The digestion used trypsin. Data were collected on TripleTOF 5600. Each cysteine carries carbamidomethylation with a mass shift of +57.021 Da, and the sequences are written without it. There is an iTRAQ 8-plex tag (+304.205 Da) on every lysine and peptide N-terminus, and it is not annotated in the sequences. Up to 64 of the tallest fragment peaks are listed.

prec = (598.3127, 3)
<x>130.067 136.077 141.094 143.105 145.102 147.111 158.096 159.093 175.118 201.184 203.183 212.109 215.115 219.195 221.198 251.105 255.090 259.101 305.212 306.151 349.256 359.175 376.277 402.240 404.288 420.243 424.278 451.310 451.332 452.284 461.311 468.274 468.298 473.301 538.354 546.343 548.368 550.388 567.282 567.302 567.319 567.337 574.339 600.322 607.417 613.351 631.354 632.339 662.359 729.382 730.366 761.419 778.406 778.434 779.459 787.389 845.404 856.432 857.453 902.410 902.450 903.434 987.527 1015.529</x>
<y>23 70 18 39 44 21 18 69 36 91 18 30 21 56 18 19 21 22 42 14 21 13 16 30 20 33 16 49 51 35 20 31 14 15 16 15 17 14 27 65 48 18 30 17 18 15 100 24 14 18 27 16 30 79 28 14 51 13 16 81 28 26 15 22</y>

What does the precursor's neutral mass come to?
The m/z less the proton mass (1.00728), all multiplied by 3, is 1791.916 Da.

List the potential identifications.
FDYDGIFGTALNR, almost certain, 99%

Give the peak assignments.
136.077: imm Y
158.096: y1-NH3+
175.118: y1+
305.212: cleaved tag
402.240: y3+
452.284: b1+
567.302: b2+
574.339: y5+
613.351: y6-H2O+
631.354: y6+
730.366: b3+
778.434: y7+
845.404: b4+
902.410: b5+

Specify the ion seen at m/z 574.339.
The ion y5+ gives the peak at m/z 574.339; it corresponds to the last 5 residues (TALNR), charge 1+.

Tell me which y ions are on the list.
y1, y3, y5, y6 and y7.

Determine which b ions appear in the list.
b1, b2, b3, b4 and b5.